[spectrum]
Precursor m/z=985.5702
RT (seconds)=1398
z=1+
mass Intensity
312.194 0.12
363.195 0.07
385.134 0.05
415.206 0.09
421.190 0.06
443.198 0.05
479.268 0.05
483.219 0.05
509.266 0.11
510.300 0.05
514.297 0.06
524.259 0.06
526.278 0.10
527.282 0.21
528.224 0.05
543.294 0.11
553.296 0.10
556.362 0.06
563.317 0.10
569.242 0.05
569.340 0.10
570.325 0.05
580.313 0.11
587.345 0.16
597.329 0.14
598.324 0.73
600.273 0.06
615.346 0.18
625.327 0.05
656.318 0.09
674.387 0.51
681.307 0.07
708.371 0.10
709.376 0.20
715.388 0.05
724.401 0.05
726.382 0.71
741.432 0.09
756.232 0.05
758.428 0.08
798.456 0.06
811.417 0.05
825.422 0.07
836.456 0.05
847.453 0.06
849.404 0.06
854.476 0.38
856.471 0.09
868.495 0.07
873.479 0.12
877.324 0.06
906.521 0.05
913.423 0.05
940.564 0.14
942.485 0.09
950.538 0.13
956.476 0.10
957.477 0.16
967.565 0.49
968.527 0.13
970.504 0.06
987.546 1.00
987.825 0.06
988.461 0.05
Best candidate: TPISQAQKL
Estimated confidence: 99%
PTMs: none | Calculated monoisotopic mass: 984.5604 Da | Protein's organism: Homo sapiens | Neutral mass: 984.563 Da | Residues whose order the peaks leave open: T1-I3, S4-Q5
Peak identities: 312.19 is b3, 527.28 is b5, 570.33 is y5-NH3, 580.31 is b6-H2O, 598.32 is b6, 625.33 is internal PISQAQ, 674.39 is y6, 708.37 is b7-H2O, 726.38 is b7, 836.46 is b8-H2O, 854.48 is b8, 967.57 is precursor-H2O

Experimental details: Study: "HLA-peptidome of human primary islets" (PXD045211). In terms of species, the sample is from Homo sapiens. The study asks how interferon-alpha changes the HLA class I peptide repertoire presented by pancreatic beta cells, relevant to type 1 diabetes. This dataset holds the validation arm: HLA-I-bound peptides eluted from untreated primary human islet preparations from two non-diabetic donors, each injected twice. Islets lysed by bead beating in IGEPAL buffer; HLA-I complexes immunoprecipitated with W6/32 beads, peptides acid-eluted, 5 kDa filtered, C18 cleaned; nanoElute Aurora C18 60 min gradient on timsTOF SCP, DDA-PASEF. Recorded for this sample: material: pancreatic islets; clinical group: non-diabetic donor; treatment: none (untreated); extract: HLA class I-bound peptides (W6/32 immunoprecipitation). Keep in mind that nobody digested this sample with a protease before measuring it. Spectrometer: timsTOF SCP.